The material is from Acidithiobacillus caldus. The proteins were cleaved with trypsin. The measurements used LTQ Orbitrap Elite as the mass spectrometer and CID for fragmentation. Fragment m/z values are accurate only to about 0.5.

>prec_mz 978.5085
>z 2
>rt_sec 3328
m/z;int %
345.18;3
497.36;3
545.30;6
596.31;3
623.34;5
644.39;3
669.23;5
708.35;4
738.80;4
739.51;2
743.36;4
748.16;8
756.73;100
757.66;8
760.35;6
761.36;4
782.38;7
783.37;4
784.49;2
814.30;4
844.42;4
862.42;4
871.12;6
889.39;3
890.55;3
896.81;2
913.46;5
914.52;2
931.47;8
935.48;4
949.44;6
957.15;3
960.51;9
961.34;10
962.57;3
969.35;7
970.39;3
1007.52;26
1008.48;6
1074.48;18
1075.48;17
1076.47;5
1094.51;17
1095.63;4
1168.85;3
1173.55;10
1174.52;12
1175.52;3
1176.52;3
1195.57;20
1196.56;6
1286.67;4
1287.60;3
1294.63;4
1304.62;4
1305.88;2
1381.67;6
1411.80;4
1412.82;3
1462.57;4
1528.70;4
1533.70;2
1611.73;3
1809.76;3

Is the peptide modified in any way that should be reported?
Nope.

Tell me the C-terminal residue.
The residue is lysine (K).

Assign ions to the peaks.
* 545.30 = y5
* 708.35 = y6 +Y
* 1007.52 = y9 +PSD
* 1094.51 = y10 +S
* 1195.57 = y11 +T
* 1294.63 = y12 +V
* 1381.67 = y13 +S
* 1528.70 = y14 +F
* 871.12 = y16(2+) +IV
* 761.36 = b7
* 862.42 = b8 +T
* 949.44 = b9 +S
* 1411.80 = b13
* 1809.76 = b17
* 644.39 = b6-H2O
* 743.36 = b7-H2O
* 844.42 = b8-H2O
* 931.47 = b9-H2O
* 1008.48 = y9 M+1
* 1095.63 = y10 M+1
* 1196.56 = y11 M+1
* 1412.82 = b13 M+1

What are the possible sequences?
#1 SQIVFSVTSPSDYPTTVK, secure, 99%

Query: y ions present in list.
y5, y6, y9, y10, y11, y12, y13, y14 and y16.

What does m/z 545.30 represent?
Ion y5 is the peak at m/z 545.30: the last 5 residues (PTTVK), charge 1+.

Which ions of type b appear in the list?
b7, b8, b9, b13 and b17.

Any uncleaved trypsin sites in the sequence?
No, none.